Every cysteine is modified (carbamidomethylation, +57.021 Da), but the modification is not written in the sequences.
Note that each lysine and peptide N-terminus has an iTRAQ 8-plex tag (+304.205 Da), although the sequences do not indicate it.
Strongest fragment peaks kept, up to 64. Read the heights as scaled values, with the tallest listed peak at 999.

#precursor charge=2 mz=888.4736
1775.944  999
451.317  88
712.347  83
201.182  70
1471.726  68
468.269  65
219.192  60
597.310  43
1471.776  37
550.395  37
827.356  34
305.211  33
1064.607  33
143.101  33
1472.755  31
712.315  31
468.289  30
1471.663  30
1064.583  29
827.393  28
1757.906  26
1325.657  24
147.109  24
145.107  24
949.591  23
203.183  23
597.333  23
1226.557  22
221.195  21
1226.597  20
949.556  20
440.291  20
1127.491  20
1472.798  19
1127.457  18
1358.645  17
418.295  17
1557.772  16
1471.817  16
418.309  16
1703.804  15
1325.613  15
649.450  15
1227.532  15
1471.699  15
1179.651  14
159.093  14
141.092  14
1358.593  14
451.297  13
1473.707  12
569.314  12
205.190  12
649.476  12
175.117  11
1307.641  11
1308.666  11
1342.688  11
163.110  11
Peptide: YEN[+0.9840]DWNVVK
Confidence in the match: very high, 99%
Molecular formula: C67[13C]14H122N18[15N]2O24 | Monoisotopic mass: 1774.9351 Da | Mass error: -1.4 ppm | Bonds covered: 7 of 8 | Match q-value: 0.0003 | Neutral mass: 1774.933 Da | Order taken from the database: W5-N6
Annotated peaks:
- W immonium, 159.093
- cleaved tag, 305.211
- y1, 451.317
- b1, 468.269
- y2, 550.395
- a2, 569.314
- b2, 597.310
- y3, 649.450
- b3, 712.347
- y5, 949.591
- y6, 1064.607
- b6, 1127.491
- y7, 1179.651
- b7, 1226.557
- b8-H2O, 1307.641
- y8, 1308.666
- b8, 1325.613
- precursor, 1775.944

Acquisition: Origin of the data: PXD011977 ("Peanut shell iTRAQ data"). The sample was obtained from Arachis hypogaea. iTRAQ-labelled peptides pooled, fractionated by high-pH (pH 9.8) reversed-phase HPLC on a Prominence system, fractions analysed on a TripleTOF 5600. Recorded for this sample: run type: fraction series; material: shell; extract: high-pH reversed-phase peptide fraction; itraq channels: mixed treatment conditions. Peptides were produced with trypsin as the protease. The peptides were measured on TripleTOF 5600.